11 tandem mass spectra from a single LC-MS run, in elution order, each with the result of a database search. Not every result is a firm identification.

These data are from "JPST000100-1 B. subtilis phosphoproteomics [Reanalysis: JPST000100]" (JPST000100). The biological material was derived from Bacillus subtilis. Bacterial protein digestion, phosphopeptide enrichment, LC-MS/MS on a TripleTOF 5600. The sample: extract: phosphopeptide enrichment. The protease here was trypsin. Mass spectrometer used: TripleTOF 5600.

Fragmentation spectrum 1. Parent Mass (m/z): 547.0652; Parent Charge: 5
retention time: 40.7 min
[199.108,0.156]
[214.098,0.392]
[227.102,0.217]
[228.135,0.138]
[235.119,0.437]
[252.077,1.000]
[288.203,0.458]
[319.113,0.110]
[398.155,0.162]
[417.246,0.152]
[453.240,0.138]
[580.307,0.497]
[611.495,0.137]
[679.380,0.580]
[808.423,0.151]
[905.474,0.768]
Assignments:
199.108 → internal-PE-CO
227.102 → internal-PE
228.135 → b2
235.119 → internal-HP
288.203 → y2
417.246 → y3
453.240 → y7++
580.307 → y4
679.380 → y5
808.423 → y6
905.474 → y7
Top hit: LNVYRGS(+79.97)EHPHEAQKPEVYELR (prob. 0.65); LNVY(+79.97)RGSEHPHEAQKPEVYELR (prob. 0.25)
The peaks do not settle the modification site.
Source protein: Large ribosomal subunit protein uL13 (rplM, P70974)

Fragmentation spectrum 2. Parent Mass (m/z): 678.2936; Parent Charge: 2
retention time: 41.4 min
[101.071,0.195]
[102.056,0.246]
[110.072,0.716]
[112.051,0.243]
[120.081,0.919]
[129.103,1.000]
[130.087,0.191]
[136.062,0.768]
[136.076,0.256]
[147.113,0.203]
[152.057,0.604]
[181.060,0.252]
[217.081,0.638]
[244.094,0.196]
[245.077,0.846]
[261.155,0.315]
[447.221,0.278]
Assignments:
101.071 → imm(Q)
102.056 → imm(E)
120.081 → imm(F)
129.103 → y1-H2O
130.087 → y1-NH3
147.113 → y1
217.081 → a2
245.077 → b2
261.155 → y2
447.221 → y4
Top hit: DEFEQM(+15.99)IADNK (prob. 0.90)
Intensity explained: 61%
Source protein: Guanylate kinase (gmk, O34328)

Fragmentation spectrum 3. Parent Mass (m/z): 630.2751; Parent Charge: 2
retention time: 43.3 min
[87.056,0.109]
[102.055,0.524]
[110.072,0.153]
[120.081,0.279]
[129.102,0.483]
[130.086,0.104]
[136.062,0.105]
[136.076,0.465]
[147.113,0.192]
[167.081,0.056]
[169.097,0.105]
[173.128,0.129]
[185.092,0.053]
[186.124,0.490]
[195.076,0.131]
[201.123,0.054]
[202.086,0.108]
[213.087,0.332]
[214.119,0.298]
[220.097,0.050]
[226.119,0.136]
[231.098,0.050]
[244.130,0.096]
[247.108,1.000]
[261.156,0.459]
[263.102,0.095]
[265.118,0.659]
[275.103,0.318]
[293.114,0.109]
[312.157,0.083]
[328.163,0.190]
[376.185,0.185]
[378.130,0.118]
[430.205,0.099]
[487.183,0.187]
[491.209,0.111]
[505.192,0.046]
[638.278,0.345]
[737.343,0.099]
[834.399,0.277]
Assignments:
87.056 → imm(N)
102.055 → a1
120.081 → imm(F)
129.102 → y1-H2O
130.086 → y1-NH3
136.076 → imm(Y)
147.113 → y1
173.128 → internal-TV-CO
201.123 → internal-TV
213.087 → internal-ET-H2O
231.098 → internal-ET
244.130 → y2-NH3
261.156 → y2
263.102 → internal-FD
265.118 → a2
275.103 → b2-H2O
293.114 → b2
376.185 → y3
378.130 → internal-FDD
491.209 → y4
505.192 → b4-H2O
638.278 → y5
737.343 → y6
Top hit: EYETVFDDNK (prob. 0.99)
Intensity explained: 60%
Source protein: Aconitate hydratase A (citB, P09339)

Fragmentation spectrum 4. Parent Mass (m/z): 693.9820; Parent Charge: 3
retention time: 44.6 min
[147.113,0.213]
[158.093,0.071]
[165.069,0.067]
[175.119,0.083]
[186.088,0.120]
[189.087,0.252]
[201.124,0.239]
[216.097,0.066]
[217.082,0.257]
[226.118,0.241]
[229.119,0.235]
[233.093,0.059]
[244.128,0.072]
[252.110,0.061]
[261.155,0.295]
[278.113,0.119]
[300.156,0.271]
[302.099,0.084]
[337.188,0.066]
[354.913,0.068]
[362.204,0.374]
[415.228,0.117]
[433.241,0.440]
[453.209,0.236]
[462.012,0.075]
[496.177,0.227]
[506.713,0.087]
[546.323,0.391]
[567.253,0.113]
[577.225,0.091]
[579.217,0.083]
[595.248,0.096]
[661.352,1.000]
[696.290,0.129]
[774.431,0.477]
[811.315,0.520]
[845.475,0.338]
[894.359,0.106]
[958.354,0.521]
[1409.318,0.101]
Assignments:
147.113 → y1
158.093 → internal-NA-CO
186.088 → internal-NA
189.087 → a2
201.124 → internal-EV-CO
216.097 → internal-TN
217.082 → b2
229.119 → internal-EV
244.128 → y2-NH3
252.110 → internal-HN
261.155 → y2
278.113 → internal-YN
300.156 → internal-AID
362.204 → y3
415.228 → y4-H2O
433.241 → y4
453.209 → b4
496.177 → internal-HNED
546.323 → y5
567.253 → b5
661.352 → y6
696.290 → b6
774.431 → y7
811.315 → b7
845.475 → y8
894.359 → b8-CH4SO
958.354 → b8
Top hit: SEVHNEDM(+15.99)YNAIDLATNK (prob. 0.99)
Intensity explained: 86%
Source protein: Ribosome hibernation promotion factor (yvyD, P28368)

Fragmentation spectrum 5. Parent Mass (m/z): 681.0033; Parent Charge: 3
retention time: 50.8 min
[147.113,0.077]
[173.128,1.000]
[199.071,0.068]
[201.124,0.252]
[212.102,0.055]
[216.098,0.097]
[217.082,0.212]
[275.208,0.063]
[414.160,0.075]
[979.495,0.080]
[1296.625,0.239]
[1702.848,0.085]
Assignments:
147.113 → y1
173.128 → a2
199.071 → internal-DT-H2O
201.124 → b2
216.098 → internal-TN
217.082 → internal-DT
275.208 → y2
1296.625 → y11
Top hit: TVDTTNISETDFDEVVKK (prob. 0.90)
Intensity explained: 87%
Source protein: Ribose import ATP-binding protein RbsA (rbsA, P36947)

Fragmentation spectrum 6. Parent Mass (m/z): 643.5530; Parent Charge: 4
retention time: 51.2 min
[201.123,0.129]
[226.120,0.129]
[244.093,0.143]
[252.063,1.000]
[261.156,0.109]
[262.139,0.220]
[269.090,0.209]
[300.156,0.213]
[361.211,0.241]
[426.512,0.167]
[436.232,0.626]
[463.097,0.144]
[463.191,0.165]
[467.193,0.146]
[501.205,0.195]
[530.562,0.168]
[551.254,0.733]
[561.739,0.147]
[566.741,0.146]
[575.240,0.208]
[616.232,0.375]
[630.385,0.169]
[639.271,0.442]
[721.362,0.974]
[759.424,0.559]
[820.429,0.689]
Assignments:
262.139 → y2
300.156 → internal-IEG
361.211 → y3
426.512 → b11+++
463.191 → b8++
501.205 → b4
575.240 → b10++
616.232 → b5
630.385 → y6
639.271 → b11++
759.424 → y7
Top hit: RDNDDATHSHQFM(+15.99)QIEGLVVDK (prob. 0.90)
Intensity explained: 35%
Source protein: Phenylalanine--tRNA ligase alpha subunit (pheS, P17921)

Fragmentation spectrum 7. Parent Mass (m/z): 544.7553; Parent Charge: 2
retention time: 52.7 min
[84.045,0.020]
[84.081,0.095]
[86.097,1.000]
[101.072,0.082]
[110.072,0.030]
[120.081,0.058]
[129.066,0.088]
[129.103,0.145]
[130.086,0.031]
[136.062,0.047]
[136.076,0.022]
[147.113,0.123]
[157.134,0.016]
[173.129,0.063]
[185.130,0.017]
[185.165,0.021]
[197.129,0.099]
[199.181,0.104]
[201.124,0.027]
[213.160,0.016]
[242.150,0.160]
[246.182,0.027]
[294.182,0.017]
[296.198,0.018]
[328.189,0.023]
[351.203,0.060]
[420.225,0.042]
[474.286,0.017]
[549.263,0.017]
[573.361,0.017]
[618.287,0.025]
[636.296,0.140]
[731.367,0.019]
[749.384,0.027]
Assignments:
84.045 → imm(E-H2O)
84.081 → imm(K-NH3)
86.097 → imm(L/I)
101.072 → a2
120.081 → imm(F)
129.066 → b2
129.103 → y1-H2O
130.086 → y1-NH3
147.113 → y1
157.134 → internal-AL-CO
173.129 → internal-LS-CO
185.130 → internal-AL
201.124 → internal-LS
242.150 → b3
294.182 → y2
351.203 → y3
420.225 → y4-H3PO4
549.263 → y5-H3PO4
636.296 → y6-H3PO4
749.384 → y7-H3PO4
Top hit: GALLSES(+79.97)GFK (prob. 0.80); GALLS(+79.97)ESGFK (prob. 0.15)
The peaks do not settle the modification site.
Source protein: PTS system mannose-specific EIIBCA component (manP, O31645)

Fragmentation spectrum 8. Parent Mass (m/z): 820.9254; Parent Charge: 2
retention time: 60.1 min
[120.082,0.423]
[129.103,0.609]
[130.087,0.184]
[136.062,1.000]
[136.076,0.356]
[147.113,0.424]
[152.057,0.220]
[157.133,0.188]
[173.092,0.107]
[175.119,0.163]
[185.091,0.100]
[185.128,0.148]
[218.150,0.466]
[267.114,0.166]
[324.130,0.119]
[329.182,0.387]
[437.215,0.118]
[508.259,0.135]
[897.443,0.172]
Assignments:
120.082 → imm(F)
129.103 → y1-H2O
130.087 → y1-NH3
147.113 → y1
157.133 → a2
185.128 → b2
218.150 → y2
324.130 → internal-GEH
329.182 → y3-H2O
437.215 → internal-LGEH
508.259 → b5
897.443 → b8
Top hit: ALGEHLFEHFIEAK (prob. 0.90)
Intensity explained: 62%
Source protein: Glutamine synthetase (glnA, P12425)

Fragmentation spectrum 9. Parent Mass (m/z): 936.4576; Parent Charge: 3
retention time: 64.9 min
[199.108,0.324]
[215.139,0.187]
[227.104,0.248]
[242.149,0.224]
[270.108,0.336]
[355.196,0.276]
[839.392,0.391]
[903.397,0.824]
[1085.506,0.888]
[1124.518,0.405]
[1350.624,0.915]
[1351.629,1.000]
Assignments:
199.108 → internal-PE-CO
227.104 → internal-PE
242.149 → internal-IQ
839.392 → y8
903.397 → b8
1085.506 → b10-H2O
1124.518 → y11
1350.624 → y13
1351.629 → y13 13C
Top hit: SEVLHS(+79.97)GISIIQIPEGVEYGEGNTAK (prob. 0.45); S(+79.97)EVLHSGISIIQIPEGVEYGEGNTAK (prob. 0.15)
The peaks do not settle the modification site.

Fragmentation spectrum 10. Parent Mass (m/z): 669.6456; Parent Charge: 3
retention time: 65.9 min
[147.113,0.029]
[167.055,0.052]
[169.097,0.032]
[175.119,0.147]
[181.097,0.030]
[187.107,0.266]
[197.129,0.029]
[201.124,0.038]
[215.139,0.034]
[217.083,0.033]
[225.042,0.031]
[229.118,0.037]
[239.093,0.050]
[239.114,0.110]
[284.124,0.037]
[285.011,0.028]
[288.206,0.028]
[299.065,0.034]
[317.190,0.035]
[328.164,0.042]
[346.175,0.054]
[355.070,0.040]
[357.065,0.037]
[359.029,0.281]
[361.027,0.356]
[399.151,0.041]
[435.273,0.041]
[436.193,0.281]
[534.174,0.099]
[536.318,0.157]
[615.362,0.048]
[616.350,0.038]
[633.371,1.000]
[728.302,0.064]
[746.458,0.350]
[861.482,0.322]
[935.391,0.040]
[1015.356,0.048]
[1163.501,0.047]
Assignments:
169.097 → internal-PA
175.119 → y1
197.129 → internal-TL-H2O
201.124 → internal-LD-CO
215.139 → internal-TL
217.083 → internal-DT
229.118 → internal-LD
239.114 → b2
284.124 → internal-PAD
288.206 → y2
317.190 → y5++
328.164 → internal-PTF-H2O
346.175 → internal-PTF
399.151 → internal-PADD
435.273 → y3
436.193 → b4-H3PO4
534.174 → b4
536.318 → y4
615.362 → y5-H2O
616.350 → y5-NH3
633.371 → y5
746.458 → y6
861.482 → y7
935.391 → b9-H3PO4
1015.356 → b9-H2O
1163.501 → b11-H3PO4
Top hit: HTS(+79.97)QPADDTLDIPTFLR (prob. 0.90)
Intensity explained: 71%
Source protein: Cell division protein FtsZ (ftsZ, P17865)

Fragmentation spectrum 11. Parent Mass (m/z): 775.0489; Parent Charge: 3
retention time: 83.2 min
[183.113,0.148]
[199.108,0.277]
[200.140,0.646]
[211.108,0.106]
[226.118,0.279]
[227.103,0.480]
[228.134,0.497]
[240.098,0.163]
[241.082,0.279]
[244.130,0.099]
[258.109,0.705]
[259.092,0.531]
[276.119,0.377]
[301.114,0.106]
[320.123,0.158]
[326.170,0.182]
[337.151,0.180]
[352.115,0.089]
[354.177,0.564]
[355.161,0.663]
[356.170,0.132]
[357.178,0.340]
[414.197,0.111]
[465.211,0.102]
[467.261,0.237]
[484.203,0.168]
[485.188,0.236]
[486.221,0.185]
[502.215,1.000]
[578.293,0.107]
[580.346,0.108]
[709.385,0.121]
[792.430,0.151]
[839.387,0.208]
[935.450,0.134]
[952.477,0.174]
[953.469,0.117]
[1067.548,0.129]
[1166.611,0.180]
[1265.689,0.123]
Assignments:
199.108 → internal-EP-CO
200.140 → a2
211.108 → b2-NH3
226.118 → internal-PQ
227.103 → internal-EP
228.134 → b2
258.109 → y2-H2O
259.092 → y2-NH3
276.119 → y2
301.114 → internal-ADN
337.151 → internal-EPQ-H2O
354.177 → internal-PQQ
355.161 → internal-EPQ
357.178 → b3
414.197 → internal-LADN
467.261 → internal-PQQL
484.203 → y4-H2O
485.188 → y4-NH3
486.221 → b4
502.215 → y4
580.346 → internal-PQQLL
709.385 → internal-PQQLLE
839.387 → b7
935.450 → b8-NH3
952.477 → b8
Top hit: NLEEPQQLLETLADNLPEQE (prob. 0.90)
Intensity explained: 80%
Source protein: Uncharacterized protein YqaP (yqaP, P45913)